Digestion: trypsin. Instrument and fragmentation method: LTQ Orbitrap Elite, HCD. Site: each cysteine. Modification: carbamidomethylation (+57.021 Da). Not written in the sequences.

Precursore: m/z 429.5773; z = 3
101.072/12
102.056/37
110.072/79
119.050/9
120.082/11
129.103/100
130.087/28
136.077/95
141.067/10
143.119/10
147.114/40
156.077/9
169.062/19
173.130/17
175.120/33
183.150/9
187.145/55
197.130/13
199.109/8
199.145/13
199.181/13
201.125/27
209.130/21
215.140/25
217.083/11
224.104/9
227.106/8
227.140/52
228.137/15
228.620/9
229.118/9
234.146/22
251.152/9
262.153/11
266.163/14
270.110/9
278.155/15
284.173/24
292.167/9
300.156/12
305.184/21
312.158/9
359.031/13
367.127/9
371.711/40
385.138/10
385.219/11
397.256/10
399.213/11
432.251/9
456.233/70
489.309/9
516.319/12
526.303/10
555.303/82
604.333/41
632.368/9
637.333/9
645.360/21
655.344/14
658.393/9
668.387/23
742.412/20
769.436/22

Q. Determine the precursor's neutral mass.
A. Evaluating 3 × (m/z − 1.00728) gives 1285.710 Da.

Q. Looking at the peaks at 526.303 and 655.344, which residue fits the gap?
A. It works out to 129.041, which fits glutamate (E) (residue mass 129.043).

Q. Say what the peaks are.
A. 101.072 (immonium Q) | 102.056 (immonium E) | 110.072 (immonium H) | 129.103 (y1-H2O) | 130.087 (y1-NH3) | 136.077 (immonium Y) | 147.114 (y1) | 266.163 (y2-H2O) | 284.173 (y2) | 292.167 (b2) | 397.256 (y3) | 526.303 (y4) | 637.333 (y5-H2O) | 655.344 (y5)

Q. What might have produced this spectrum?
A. YKVQIEELHK
Probability: 99%
Likely interfering peptide: EGTDLTIVGHSR/3 at m/z 428.89, with 175.120 (y1) | 262.153 (y2) | 399.213 (y3) | 456.233 (y4) | 555.303 (y5) | 668.387 (y6) | 769.436 (y7)